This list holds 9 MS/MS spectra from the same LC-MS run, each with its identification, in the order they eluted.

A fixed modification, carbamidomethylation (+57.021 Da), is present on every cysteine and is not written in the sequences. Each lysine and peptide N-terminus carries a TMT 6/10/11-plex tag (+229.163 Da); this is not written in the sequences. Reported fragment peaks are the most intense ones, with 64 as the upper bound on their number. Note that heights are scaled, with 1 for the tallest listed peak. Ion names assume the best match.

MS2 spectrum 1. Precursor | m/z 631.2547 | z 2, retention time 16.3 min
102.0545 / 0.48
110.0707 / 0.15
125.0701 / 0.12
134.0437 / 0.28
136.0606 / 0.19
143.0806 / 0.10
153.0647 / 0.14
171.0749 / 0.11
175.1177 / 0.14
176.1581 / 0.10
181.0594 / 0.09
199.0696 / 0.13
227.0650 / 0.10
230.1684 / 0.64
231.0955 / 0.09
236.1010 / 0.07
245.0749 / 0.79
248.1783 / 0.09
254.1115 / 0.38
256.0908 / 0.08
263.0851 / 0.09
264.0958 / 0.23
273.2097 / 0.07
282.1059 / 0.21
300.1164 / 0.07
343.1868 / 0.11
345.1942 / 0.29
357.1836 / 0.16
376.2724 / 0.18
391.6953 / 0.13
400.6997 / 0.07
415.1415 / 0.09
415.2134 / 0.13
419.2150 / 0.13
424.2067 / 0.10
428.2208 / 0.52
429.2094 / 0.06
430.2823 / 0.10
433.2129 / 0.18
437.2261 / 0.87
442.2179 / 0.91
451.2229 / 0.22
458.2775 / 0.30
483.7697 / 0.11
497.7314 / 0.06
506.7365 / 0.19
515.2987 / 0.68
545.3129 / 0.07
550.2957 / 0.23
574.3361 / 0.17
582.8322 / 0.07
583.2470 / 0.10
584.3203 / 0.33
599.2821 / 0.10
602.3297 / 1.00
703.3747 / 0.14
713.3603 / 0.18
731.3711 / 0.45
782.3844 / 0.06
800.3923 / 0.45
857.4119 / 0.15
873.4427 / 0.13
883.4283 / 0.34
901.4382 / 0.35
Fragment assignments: y1 +D at 134.0437; y2 +E at 263.0851; b1 +D at 345.1942; b2 +I at 458.2775; b3 +G at 515.2987; b4 +S at 602.3297; b5 +E at 731.3711; y2-H2O at 245.0749; b4-H2O at 584.3203; b5-H2O at 713.3603; b6-H3PO4 at 800.3923; b7-H3PO4 at 901.4382; a2 at 430.2823; a4 at 574.3361; a5 at 703.3747; imm. E at 102.0545; tag ion at 230.1684
Candidate: DIGSES[+79.9663]TED
Match probability: 95%
Order taken from the database: S6-T7

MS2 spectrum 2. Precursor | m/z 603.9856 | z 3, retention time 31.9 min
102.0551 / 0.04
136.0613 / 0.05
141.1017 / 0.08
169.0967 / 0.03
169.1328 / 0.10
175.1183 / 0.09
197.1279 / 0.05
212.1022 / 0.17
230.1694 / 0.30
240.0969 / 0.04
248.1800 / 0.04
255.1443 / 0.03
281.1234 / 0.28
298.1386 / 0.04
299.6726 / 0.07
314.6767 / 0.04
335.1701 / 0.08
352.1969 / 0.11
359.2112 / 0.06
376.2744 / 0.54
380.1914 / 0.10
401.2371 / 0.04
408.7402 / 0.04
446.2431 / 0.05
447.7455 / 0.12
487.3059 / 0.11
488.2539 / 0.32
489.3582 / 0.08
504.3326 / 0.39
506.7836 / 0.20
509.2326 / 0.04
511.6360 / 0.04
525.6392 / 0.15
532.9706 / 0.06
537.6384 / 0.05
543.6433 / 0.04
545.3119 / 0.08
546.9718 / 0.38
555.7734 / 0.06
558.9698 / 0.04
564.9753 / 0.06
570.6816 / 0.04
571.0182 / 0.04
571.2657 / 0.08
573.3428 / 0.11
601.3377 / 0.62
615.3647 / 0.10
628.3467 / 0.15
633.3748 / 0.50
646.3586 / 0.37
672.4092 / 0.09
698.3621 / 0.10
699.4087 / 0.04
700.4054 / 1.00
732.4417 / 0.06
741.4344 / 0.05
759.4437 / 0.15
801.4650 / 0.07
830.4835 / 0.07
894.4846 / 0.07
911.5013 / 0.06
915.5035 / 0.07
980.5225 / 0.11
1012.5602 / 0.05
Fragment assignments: y1 +K at 376.2744; y2 +Q at 504.3326; y3 +E at 633.3748; y4 +V at 732.4417; y7++ +PNS[+79.9663] at 555.7734; b1 +E at 359.2112; b2 +E at 488.2539; b3 +I at 601.3377; b4 +V at 700.4054; b6 +PN at 911.5013; y2-NH3 at 487.3059; y3-H2O at 615.3647; y5-H3PO4 at 801.4650; y5-H3PO4++ at 401.2371; y6-H3PO4 at 915.5035; y7-H3PO4 at 1012.5602; y7-H3PO4++ at 506.7836; b7-H3PO4 at 980.5225; a3 at 573.3428; a4 at 672.4092; internal VP-CO at 169.1328; internal VP at 197.1279; internal PN at 212.1022; imm. E at 102.0551; tag ion at 230.1694
Candidate: EEIVPNS[+79.9663]VEQK
Match probability: 99%
Order taken from the database: P5-N6

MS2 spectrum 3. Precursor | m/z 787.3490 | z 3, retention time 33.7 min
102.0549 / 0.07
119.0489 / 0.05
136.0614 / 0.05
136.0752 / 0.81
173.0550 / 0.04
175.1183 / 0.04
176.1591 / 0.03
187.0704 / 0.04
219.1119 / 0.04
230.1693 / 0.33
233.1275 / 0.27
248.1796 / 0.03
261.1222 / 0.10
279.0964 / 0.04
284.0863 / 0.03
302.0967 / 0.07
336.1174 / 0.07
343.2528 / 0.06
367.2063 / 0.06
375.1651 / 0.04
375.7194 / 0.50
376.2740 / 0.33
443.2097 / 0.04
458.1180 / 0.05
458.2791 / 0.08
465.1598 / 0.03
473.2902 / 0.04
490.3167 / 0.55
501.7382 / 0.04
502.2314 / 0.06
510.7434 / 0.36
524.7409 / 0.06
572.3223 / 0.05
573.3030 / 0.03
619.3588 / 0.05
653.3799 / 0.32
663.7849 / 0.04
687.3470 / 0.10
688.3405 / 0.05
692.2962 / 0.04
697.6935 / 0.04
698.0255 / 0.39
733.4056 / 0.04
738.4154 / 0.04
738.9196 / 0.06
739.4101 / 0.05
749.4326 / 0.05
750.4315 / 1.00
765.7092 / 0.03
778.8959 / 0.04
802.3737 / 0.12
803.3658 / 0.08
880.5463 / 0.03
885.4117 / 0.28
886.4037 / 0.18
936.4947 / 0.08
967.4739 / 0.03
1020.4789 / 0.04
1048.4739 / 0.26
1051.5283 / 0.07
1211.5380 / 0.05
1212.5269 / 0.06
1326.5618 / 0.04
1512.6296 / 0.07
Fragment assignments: y1 +K at 376.2740; y2 +N at 490.3167; y3 +Y at 653.3799; y4 +P at 750.4315; y4++ at 375.7194; y6 +GE at 936.4947; y7 +N[+0.9840] at 1051.5283; b1 +L at 343.2528; b2 +D at 458.2791; b3 +N at 572.3223; b4 +D at 687.3470; b5 +D at 802.3737; y2-NH3 at 473.2902; y4-NH3 at 733.4056; y4-NH3++ at 367.2063; b6-H3PO4 at 885.4117; b7-H3PO4 at 1048.4739; b8-H3PO4 at 1211.5380; b9-H3PO4 at 1326.5618; b11-H3PO4 at 1512.6296; internal N[+0.9840]G at 173.0550; internal GE at 187.0704; internal PY-CO at 233.1275; internal PY at 261.1222; internal YN[+0.9840] at 279.0964; internal N[+0.9840]GE-H2O at 284.0863; internal N[+0.9840]GE at 302.0967; internal YN[+0.9840]G at 336.1174; internal PYN at 375.1651; internal YN[+0.9840]GE at 465.1598; imm. E at 102.0549; imm. Y at 136.0752; tag ion at 230.1693
Candidate: LDNDDT[+79.9663]YYN[+0.9840]GEPYNK
Match probability: 90%
Order taken from the database: T6-Y8, G10-E11

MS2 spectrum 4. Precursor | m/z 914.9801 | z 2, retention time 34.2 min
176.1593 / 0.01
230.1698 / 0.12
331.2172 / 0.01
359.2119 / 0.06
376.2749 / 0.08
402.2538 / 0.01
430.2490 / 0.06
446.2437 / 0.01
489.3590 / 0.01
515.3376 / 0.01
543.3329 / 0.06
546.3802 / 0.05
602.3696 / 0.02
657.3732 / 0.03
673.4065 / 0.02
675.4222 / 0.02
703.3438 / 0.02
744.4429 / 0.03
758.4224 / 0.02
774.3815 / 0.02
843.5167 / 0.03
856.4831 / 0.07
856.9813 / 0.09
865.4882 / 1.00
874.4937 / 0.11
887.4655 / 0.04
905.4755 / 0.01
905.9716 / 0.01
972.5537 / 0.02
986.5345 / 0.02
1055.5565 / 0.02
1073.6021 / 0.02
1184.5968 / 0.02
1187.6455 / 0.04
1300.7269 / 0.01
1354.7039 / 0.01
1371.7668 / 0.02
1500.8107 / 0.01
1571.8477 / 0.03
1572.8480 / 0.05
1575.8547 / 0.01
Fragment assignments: y1 +K at 376.2749; y2 +L at 489.3590; y3 +G at 546.3802; y4 +E at 675.4222; b1 +E at 359.2119; b2 +A at 430.2490; b3 +I at 543.3329; b4 +N at 657.3732; b5 +T at 758.4224; b6 +E at 887.4655; b7 +V at 986.5345; y5-H3PO4 at 744.4429; y6-H3PO4 at 843.5167; y7-H3PO4 at 972.5537; y8-H3PO4 at 1073.6021; y9-H3PO4 at 1187.6455; y10-H3PO4 at 1300.7269; y11-H3PO4 at 1371.7668; b8-H3PO4 at 1055.5565; b9-H3PO4 at 1184.5968; b11-H3PO4 at 1354.7039; a1 at 331.2172; a2 at 402.2538; a3 at 515.3376; prec-H3PO4++ at 865.4882; prec-H2O++ at 905.4755; prec-NH3++ at 905.9716; tag ion at 230.1698
Candidate: EAINTEVS[+79.9663]EGLK with an M+1 precursor
Match probability: 99%
Order taken from the database: none

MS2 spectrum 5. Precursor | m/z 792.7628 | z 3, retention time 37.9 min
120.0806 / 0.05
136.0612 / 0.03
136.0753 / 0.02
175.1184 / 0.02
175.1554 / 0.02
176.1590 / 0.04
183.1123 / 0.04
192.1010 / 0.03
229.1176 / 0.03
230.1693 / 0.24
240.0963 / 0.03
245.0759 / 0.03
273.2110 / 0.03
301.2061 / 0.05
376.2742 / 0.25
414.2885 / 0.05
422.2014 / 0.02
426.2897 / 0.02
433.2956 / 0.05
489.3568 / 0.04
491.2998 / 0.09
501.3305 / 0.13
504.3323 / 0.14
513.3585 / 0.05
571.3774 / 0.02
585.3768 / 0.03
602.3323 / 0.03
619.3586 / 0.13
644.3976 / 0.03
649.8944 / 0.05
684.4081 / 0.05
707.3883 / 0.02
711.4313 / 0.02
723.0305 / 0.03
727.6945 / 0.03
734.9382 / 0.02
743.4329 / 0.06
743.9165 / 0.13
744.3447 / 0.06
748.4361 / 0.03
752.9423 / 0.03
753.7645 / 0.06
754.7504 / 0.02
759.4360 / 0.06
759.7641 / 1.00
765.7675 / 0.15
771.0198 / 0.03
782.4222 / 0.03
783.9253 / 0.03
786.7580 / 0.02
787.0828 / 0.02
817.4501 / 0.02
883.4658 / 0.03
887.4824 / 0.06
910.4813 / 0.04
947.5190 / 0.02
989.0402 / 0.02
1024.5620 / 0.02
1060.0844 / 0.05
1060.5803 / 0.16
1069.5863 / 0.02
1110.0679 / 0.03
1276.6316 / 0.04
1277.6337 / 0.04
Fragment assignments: y1 +K at 376.2742; y2 +G at 433.2956; y3 +A at 504.3323; y4 +D at 619.3586; y5 +Y at 782.4222; y6 +Q at 910.4813; b1 +A at 301.2061; b2 +L at 414.2885; b3 +V at 513.3585; b4 +M at 644.3976; b5++ +K at 501.3305; b7++ +PA at 585.3768; b8++ +E at 649.8944; y4-NH3 at 602.3323; y10-H3PO4 at 1276.6316; y11-H3PO4++ at 817.4501; y14-H3PO4++ at 989.0402; b9-H3PO4++ at 684.4081; b10-H3PO4++ at 748.4361; b12-H3PO4++ at 887.4824; a1 at 273.2110; prec-H3PO4+++ at 759.7641; imm. Y at 136.0753; tag ion at 230.1693; y10-H3PO4 M+1 at 1277.6337
Candidate: ALVMKPAES[+79.9663]QYDAGK with an M+1 precursor
Match probability: 99%
Order taken from the database: P6-A7

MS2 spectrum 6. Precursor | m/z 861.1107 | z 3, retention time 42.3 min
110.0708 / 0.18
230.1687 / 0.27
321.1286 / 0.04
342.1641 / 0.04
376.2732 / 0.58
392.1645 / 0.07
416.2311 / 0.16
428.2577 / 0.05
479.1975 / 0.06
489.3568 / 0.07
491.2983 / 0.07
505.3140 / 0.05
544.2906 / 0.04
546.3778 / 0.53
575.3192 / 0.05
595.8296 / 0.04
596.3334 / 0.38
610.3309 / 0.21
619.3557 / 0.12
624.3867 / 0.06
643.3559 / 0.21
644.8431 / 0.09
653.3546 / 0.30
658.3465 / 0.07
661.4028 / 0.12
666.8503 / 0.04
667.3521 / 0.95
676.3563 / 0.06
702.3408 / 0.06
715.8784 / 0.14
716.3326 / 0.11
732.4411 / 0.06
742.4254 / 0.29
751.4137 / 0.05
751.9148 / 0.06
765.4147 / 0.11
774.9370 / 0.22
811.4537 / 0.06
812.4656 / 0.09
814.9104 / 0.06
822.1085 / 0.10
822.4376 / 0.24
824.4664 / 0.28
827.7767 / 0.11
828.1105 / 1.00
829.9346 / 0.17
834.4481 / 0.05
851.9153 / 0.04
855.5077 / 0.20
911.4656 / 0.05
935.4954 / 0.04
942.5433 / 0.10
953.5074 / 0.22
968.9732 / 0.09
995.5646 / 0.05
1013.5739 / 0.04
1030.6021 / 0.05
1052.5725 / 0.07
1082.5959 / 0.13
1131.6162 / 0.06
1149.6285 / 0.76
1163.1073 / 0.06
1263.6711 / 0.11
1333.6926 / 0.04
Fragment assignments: y1 +K at 376.2732; y2 +I at 489.3568; y3 +G at 546.3778; y4 +N[+0.9840] at 661.4028; y5 +Y at 824.4664; y6 +E at 953.5074; y7 +V at 1052.5725; y8 +P at 1149.6285; y8++ at 575.3192; y9 +N at 1263.6711; b2 +AD at 416.2311; b4 +AG at 544.2906; b5 +V at 643.3559; b6 +V at 742.4254; b7 +I at 855.5077; b8 +S at 942.5433; b9 +A at 1013.5739; y6-H2O at 935.4954; y8-H2O at 1131.6162; b9-H2O at 995.5646; b10-H3PO4 at 1082.5959; b11-H3PO4++ at 610.3309; b12-H3PO4 at 1333.6926; b12-H3PO4++ at 667.3521; b13-H3PO4++ at 715.8784; b14-H3PO4++ at 765.4147; b15-H3PO4++ at 829.9346; b16-H3PO4++ at 911.4656; b17-H3PO4++ at 968.9732; prec-H3PO4+++ at 828.1105; imm. H at 110.0708; tag ion at 230.1687
Candidate: ADAGVVISAS[+79.9663]HNPVEYN[+0.9840]GIK with an M+1 precursor
Match probability: 90%
Order taken from the database: A1-D2, A3-G4, S10-H11

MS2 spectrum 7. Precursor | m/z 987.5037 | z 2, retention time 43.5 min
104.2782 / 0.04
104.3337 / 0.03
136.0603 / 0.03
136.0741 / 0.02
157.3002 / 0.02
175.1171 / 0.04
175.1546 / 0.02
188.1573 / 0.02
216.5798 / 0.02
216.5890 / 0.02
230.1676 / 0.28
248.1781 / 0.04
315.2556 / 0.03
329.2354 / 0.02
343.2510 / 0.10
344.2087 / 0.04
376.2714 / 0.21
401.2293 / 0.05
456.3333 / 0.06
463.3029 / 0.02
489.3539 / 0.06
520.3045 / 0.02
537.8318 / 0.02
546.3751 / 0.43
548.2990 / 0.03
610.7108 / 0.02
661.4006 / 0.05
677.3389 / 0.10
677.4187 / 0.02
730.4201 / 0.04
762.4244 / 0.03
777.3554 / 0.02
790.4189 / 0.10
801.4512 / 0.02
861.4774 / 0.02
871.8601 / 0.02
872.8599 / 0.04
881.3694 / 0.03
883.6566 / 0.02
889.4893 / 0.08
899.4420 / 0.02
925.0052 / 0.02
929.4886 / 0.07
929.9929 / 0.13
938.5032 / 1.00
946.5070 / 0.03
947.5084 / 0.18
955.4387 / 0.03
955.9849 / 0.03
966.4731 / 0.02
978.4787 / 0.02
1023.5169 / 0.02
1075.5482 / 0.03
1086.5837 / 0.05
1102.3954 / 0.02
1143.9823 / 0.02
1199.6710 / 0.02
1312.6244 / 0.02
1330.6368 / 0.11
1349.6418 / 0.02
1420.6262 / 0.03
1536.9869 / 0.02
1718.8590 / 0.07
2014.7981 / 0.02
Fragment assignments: y1 +K at 376.2714; y2 +L at 489.3539; y3 +G at 546.3751; y4 +N[+0.9840] at 661.4006; y6 +AS[+79.9663] at 899.4420; b1 +N at 344.2087; b2 +G at 401.2293; b3 +F at 548.2990; b4 +E at 677.3389; b5 +I at 790.4189; b6 +V at 889.4893; b7 +G at 946.5070; b8 +E at 1075.5482; y5-H3PO4 at 730.4201; y6-H3PO4 at 801.4512; y9-H3PO4 at 1086.5837; y10-H3PO4 at 1199.6710; b7-NH3 at 929.4886; b11-H3PO4 at 1330.6368; a3 at 520.3045; a5 at 762.4244; prec-H3PO4++ at 938.5032; prec-H2O++ at 978.4787; tag ion at 230.1676
Candidate: NGFEIVGEAS[+79.9663]N[+0.9840]GLK
Match probability: 90%
Order taken from the database: A9-S10

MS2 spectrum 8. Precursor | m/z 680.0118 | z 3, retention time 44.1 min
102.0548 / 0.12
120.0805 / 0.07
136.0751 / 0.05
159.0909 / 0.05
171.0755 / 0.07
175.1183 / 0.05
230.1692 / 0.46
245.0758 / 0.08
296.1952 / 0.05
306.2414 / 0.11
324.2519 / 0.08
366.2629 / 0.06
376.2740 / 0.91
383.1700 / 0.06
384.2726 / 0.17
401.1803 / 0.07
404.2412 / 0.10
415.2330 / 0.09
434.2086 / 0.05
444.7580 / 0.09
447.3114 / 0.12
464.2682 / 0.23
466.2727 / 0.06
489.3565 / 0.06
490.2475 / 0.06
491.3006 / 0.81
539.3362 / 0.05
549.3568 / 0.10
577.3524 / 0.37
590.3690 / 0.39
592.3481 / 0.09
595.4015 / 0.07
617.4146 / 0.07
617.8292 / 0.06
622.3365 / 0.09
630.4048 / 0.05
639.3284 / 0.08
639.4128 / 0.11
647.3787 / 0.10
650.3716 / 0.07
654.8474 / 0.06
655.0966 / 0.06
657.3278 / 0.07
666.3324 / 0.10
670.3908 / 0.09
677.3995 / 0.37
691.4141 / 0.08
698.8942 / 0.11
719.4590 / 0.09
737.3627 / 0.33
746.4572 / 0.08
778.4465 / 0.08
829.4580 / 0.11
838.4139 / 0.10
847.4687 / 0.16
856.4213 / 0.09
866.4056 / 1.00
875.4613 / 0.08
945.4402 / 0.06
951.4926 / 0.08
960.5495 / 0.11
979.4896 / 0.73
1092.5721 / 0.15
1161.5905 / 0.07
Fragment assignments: y1 +K at 376.2740; y2 +D at 491.3006; y3 +V at 590.3690; y4 +S at 677.3995; y5 +T at 778.4465; y6 +S[+79.9663] at 945.4402; b4 at 622.3365; b5 +D at 737.3627; b6 +E at 866.4056; b7 +L at 979.4896; b8 +I at 1092.5721; y6-H3PO4 at 847.4687; y7-H3PO4 at 960.5495; b9-H3PO4 at 1161.5905; a6 at 838.4139; a7 at 951.4926; internal DE at 245.0758; imm. E at 102.0548; imm. F at 120.0805; tag ion at 230.1692
Candidate: FGSTDELIS[+79.9663]TSVDK with an M+1 precursor
Match probability: 95%
Order taken from the database: F1-T4

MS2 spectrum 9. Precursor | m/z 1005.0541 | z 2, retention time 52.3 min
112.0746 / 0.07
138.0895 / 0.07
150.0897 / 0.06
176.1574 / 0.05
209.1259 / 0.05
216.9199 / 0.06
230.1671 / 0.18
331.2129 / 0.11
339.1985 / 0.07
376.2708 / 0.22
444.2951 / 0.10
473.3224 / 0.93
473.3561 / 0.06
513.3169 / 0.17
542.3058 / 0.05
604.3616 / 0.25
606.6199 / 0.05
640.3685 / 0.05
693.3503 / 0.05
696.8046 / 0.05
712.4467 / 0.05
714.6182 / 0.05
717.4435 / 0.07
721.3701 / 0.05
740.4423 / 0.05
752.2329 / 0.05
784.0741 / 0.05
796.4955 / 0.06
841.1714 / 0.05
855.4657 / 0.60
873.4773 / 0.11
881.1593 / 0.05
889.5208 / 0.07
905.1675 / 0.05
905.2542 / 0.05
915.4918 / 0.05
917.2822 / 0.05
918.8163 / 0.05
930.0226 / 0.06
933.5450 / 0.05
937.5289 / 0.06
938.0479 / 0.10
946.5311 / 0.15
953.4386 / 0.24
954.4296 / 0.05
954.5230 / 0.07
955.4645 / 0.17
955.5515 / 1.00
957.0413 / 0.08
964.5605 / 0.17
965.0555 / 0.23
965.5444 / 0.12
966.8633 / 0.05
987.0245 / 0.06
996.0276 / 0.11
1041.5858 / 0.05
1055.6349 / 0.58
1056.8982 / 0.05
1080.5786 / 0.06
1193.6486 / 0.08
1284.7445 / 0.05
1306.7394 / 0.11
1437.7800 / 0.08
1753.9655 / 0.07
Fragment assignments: y1 +K at 376.2708; y2 +P at 473.3224; y3 +M at 604.3616; y4 +I at 717.4435; y8 at 1055.6349; b1 +T at 331.2129; b2 +L at 444.2951; b7 at 953.4386; b3-H3PO4 at 513.3169; b6-H3PO4 at 740.4423; b7-H3PO4 at 855.4657; b10-H3PO4 at 1080.5786; b11-H3PO4 at 1193.6486; b12-H3PO4 at 1306.7394; b13-H3PO4 at 1437.7800; prec-H3PO4++ at 955.5515; prec-NH3++ at 996.0276; internal PGAL at 339.1985; tag ion at 230.1671
Candidate: TLS[+79.9663]GGLDPGALIMPK with an M+1 precursor
Match probability: 99%
Order taken from the database: S3-D7, P8-L11

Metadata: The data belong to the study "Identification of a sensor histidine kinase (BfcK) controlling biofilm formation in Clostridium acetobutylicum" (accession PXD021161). Taxon: Clostridium acetobutylicum. Conditions of this sample: medium: P2 fermentation medium. Digestion enzyme: trypsin. Instrument used: Q Exactive. Fragmentation used: HCD.